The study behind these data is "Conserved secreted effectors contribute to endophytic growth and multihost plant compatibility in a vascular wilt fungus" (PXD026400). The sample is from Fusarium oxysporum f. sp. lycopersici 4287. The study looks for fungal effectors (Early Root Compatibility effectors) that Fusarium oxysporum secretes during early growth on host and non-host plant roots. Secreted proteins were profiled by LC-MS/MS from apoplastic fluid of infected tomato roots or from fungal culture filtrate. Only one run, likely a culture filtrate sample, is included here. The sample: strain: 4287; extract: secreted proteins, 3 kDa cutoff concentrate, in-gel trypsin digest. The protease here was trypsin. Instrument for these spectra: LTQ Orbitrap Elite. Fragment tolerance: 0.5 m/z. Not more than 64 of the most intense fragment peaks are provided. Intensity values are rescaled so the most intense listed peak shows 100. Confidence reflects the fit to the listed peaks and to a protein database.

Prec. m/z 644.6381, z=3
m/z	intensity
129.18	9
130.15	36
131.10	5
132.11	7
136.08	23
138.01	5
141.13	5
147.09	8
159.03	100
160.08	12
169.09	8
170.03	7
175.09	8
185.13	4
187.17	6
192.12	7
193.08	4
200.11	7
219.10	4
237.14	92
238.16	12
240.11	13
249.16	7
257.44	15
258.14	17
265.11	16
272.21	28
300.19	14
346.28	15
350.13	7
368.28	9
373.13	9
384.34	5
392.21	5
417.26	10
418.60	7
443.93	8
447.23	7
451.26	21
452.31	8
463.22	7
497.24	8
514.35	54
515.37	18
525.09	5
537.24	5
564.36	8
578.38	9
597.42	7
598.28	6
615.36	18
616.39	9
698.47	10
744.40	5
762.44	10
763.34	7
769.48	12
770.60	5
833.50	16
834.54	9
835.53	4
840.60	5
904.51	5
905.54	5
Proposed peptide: TYWIYDWAAM(ox)TPAAQK - near certain
Modifications: oxidation on M10
Chemical formula: C91H126N20O25S
Monoisotopic mass: 1930.8924 Da
Precursor mass error: +0.1 ppm
Explained intensity: 61%
Protein: Uncharacterized protein (FOXG_17014, A0A0J9WBF3)
Position in protein: 203-218
Taxon: Fusarium oxysporum
Interpreted peaks:
129.18 → y_1-H2O
130.15 → y_1-NH3
136.08 → imm(Y)
147.09 → y_1
159.03 → imm(W)
237.14 → a_2
258.14 → y_2-NH3 or y_5++
265.11 → b_2
346.28 → y_3
417.26 → y_4
443.93 → y_9-H2O++
451.26 → b_3
452.31 → b_3 M+1
514.35 → y_5
515.37 → y_5 M+1
564.36 → b_4
597.42 → y_6-H2O
615.36 → y_6
616.39 → y_6 M+1
744.40 → y_7-H2O
762.44 → y_7
833.50 → y_8
904.51 → y_9